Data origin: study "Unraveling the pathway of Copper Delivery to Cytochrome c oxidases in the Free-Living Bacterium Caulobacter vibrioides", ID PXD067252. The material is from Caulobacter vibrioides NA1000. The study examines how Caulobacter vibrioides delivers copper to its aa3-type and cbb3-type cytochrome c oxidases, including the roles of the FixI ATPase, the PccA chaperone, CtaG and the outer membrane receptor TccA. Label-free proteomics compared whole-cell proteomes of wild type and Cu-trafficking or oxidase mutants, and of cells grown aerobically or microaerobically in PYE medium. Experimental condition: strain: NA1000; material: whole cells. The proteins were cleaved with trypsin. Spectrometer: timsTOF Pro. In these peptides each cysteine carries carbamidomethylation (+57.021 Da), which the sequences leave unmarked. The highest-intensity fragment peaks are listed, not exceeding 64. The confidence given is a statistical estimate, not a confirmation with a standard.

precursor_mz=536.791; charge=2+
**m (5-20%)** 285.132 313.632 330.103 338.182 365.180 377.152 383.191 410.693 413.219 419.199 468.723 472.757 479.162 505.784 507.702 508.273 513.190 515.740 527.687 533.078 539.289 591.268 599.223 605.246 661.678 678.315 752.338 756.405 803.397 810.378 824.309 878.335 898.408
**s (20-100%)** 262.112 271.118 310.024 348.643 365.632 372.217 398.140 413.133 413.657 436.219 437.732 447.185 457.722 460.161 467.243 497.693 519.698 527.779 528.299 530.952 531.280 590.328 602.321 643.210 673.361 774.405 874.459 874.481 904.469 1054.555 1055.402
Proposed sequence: QAVTAADIQR (prob. 99%)
Chemical formula: C44H77N15O16; Calculated mass: 1071.5673 Da; Explained intensity: 18%; From protein: Peptidase, M16 family (CCNA_03699, A0A0H3CC94); Residues: 429-438; Taxon: Caulobacter vibrioides; Precursor neutral mass: 1071.567 Da; Peptide ends: one end was not made by the enzyme; Order not shown by the fragments: A2-V3, D7-R10
Fragment annotation:
ion	m/z
b4-17	383.191
y9^2	472.757
p-18^2	527.779
y4	531.280
y5	602.321
y6	673.361
y7-18	756.405
y7	774.405